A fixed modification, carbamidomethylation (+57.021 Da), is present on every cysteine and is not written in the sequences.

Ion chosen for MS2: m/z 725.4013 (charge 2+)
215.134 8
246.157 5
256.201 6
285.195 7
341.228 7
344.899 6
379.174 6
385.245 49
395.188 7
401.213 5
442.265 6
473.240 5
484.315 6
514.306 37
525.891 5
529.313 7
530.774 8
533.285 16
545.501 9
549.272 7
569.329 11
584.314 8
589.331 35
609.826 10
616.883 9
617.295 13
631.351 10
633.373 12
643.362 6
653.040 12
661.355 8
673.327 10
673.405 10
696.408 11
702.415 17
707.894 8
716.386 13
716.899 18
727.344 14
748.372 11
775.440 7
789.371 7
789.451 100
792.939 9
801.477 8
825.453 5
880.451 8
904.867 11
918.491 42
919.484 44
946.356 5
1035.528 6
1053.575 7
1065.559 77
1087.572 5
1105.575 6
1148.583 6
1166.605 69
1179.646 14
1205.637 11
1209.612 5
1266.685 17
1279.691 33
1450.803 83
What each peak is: 246.157 [y2], 589.331 [y4], 702.415 [y5], 789.451 [y6], 918.491 [y7], 1065.559 [y8], 533.285 [y8²⁺], 1166.605 [y9], 1279.691 [y10], 385.245 [b4], 661.355 [b6], 514.306 [b5-H2O], 256.201 [a3]
Putative peptide: GLITFESLEK[hydroxyisobutyryl]AR, probability 0.90
Formula: C65H108N16O21
Calculated monoisotopic mass: 1448.7875 Da
Precursor error: +0.4 ppm
Matched intensity: 47%
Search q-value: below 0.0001
Species: Mus musculus

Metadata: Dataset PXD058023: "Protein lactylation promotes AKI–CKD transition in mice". The sample analysed here came from Mus musculus. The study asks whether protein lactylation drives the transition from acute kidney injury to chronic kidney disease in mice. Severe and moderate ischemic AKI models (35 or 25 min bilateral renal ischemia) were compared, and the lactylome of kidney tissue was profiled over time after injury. Sample details: material: kidney. Digestion was done with trypsin. Measurements were performed with timsTOF Pro as the instrument. The software merged each recognised isotope cluster into one peak at charge 1.